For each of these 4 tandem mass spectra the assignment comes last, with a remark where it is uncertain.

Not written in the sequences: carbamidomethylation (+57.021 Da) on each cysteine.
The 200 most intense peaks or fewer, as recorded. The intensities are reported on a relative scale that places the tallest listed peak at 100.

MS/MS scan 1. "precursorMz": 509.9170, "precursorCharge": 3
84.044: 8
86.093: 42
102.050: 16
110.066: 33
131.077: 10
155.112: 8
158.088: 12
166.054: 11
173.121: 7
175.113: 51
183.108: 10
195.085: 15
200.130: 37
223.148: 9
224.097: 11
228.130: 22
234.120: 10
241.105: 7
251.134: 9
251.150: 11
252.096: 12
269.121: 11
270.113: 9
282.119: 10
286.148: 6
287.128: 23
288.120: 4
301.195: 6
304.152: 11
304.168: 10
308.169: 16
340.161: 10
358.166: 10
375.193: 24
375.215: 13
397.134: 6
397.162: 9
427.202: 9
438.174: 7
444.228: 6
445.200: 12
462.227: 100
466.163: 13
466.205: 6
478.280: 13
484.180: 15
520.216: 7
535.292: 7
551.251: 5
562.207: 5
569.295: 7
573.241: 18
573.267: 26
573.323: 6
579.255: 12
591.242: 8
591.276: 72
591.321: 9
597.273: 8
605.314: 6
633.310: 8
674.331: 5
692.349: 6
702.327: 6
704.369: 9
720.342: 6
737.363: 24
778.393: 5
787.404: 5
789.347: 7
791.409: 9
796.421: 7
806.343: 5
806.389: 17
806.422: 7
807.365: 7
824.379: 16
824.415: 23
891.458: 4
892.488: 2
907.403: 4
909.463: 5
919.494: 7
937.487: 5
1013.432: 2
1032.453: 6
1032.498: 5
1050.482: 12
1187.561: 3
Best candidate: NIIHGSDSLESAER (confident, 99%)
Interpreted peaks: 462.23 -> y4, 591.28 -> y5, 86.09 -> L/I immonium, 573.27 -> y5-H2O, 375.19 -> y3, 737.36 -> b7, 228.13 -> b2, 806.39 -> b8-H2O, 824.38 -> b8, 478.28 -> b4, 445.20 -> y4-NH3, 1050.48 -> y10, 251.15 -> internal IH, 358.17 -> y3-NH3, 282.12 -> internal HGS, 304.17 -> y2, 704.37 -> y6, 791.41 -> y7, 84.04 -> E-H2O immonium, 535.29 -> b5, 807.37 -> b8-NH3, 1032.45 -> y10-H2O, 444.23 -> y4-H2O, 286.15 -> y2-H2O, 605.31 -> b6-NH3, 720.34 -> b7-NH3, 937.49 -> b9, 288.12 -> internal ESA

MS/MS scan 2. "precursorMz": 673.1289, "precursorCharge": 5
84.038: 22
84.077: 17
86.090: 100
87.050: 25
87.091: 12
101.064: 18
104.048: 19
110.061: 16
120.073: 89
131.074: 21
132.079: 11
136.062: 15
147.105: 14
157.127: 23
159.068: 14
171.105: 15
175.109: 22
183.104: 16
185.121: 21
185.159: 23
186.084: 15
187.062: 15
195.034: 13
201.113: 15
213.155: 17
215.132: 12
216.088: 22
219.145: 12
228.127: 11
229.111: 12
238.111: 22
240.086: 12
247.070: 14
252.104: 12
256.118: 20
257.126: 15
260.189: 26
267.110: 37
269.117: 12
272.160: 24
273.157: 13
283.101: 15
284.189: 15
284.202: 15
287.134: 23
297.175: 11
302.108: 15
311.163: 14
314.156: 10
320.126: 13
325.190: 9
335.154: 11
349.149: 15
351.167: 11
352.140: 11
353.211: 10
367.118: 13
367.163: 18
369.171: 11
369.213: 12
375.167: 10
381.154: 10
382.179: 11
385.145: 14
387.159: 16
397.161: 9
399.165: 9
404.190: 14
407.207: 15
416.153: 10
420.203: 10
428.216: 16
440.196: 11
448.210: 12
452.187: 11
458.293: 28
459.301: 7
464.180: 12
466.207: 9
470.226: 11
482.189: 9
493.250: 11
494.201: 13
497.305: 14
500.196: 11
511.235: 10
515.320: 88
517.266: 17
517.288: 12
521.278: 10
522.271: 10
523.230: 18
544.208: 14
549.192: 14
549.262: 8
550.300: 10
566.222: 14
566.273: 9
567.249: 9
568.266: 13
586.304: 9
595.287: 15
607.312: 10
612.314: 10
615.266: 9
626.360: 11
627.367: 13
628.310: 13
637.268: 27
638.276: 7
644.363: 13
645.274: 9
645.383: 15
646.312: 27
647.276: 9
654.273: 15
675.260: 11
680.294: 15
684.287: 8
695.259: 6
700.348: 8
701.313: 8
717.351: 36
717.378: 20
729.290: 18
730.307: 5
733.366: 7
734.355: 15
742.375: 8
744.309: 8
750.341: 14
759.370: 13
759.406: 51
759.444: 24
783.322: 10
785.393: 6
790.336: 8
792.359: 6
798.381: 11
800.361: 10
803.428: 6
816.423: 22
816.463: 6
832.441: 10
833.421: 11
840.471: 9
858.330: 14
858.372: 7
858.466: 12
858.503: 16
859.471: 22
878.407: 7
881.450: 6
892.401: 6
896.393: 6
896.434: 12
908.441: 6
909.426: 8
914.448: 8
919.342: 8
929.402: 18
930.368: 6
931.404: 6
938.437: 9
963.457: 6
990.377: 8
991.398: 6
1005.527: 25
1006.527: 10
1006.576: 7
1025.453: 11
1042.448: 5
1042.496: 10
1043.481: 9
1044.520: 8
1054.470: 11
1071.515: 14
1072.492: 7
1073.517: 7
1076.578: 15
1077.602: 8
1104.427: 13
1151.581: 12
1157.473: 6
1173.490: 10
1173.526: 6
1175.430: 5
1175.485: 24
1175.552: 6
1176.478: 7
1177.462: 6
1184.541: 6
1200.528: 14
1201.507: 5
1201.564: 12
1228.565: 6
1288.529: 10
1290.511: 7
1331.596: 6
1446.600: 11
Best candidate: SAIANAEHNYEMDANNLVISQAFVDEGPTLK (probable, 90%)
Interpreted peaks: 515.32 -> y5, 458.29 -> y4, 1005.53 -> y9, 272.16 -> b3, 1076.58 -> y10, 497.31 -> y5-H2O, 1200.53 -> b11, 644.36 -> y6, 858.47 -> y8, 1446.60 -> b13, 1054.47 -> b10-NH3, 626.36 -> y6-H2O, 1006.53 -> y9+i, 325.19 -> b4-H2O, 742.38 -> y7-NH3, 459.30 -> y4+i

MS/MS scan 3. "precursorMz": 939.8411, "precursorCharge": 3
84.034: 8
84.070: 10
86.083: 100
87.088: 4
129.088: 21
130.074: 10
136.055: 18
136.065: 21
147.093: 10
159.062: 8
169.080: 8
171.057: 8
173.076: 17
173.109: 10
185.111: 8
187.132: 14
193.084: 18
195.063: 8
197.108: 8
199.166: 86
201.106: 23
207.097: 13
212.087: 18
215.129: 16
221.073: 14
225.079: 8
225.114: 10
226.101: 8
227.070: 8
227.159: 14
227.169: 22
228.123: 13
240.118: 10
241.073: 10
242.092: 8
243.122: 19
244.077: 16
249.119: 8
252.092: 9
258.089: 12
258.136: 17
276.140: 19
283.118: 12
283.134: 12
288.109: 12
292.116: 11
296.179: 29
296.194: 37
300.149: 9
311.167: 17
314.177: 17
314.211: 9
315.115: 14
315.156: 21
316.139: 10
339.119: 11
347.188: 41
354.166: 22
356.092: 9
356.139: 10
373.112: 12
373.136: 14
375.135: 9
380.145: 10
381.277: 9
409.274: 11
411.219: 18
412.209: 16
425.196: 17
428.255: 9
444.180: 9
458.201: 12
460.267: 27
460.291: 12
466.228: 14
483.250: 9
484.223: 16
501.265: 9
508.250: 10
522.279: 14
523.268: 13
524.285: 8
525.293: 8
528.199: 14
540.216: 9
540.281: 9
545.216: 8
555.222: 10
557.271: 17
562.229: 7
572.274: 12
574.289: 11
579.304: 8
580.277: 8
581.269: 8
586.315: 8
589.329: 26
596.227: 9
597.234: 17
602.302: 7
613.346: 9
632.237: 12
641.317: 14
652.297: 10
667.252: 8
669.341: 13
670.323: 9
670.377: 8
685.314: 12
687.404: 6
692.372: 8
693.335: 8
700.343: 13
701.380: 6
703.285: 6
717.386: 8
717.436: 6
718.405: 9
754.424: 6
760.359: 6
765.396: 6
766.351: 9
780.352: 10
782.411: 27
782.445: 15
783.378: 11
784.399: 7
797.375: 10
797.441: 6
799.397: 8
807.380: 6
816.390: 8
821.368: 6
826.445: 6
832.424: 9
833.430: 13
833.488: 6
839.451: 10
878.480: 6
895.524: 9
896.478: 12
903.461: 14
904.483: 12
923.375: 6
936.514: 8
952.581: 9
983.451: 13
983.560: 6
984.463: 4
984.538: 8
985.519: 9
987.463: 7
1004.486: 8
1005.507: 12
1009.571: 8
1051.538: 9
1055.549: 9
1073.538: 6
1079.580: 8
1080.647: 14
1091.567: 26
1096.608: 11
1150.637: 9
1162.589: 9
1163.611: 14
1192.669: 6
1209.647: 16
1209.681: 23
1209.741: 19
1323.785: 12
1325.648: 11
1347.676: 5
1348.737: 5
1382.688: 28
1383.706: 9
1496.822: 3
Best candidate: IISINPANKEEIIGYASTADQELAEK (possible, 60%)
Interpreted peaks: 347.19 -> y3, 296.19 -> b3-H2O, 589.33 -> y5, 1209.65 -> b11, 700.34 -> y6-NH3, 409.27 -> b4-H2O, 1325.65 -> y12, 718.41 -> b13(2+), 314.21 -> b3, 717.39 -> y6, 984.54 -> b19-H2O(2+), 1004.49 -> y9, 987.46 -> y9-NH3

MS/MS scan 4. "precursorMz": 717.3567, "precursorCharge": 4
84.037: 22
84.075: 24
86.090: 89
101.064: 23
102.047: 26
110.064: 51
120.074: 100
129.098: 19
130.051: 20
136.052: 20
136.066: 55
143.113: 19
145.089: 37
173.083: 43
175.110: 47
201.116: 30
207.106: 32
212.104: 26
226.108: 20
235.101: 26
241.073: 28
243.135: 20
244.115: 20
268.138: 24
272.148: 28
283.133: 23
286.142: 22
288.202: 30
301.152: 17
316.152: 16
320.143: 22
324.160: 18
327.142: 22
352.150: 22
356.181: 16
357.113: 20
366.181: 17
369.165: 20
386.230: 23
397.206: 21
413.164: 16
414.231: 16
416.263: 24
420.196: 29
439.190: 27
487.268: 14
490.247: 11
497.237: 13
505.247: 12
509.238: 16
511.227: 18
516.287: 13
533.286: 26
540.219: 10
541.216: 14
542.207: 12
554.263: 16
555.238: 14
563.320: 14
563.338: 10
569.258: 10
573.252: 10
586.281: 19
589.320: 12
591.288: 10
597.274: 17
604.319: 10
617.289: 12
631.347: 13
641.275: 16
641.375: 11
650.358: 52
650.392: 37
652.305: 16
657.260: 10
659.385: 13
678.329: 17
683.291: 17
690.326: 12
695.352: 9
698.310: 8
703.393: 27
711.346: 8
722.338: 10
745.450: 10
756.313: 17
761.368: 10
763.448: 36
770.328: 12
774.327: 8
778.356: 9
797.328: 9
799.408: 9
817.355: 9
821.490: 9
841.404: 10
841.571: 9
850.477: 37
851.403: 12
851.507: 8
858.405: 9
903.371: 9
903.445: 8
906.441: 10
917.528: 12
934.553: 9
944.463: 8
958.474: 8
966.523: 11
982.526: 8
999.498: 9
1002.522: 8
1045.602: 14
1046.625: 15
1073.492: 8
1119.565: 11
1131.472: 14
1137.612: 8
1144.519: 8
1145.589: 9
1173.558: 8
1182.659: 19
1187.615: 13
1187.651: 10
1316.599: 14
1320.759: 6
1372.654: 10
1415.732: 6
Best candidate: TAAGLFDVSHMGEVEVSGNDSLSFLQR (probable, 90%)
Interpreted peaks: 650.36 -> y5, 850.48 -> y7, 763.45 -> y6, 416.26 -> y3, 301.15 -> b4, 414.23 -> b5, 1316.60 -> b13, 1119.57 -> y10-NH3, 745.45 -> y6-H2O, 563.34 -> y4, 999.50 -> b10, 1144.52 -> y21-H2O(2+)

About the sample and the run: Sample: Bacillus subtilis. Enzyme: trypsin. Analysis was carried out on TripleTOF 5600.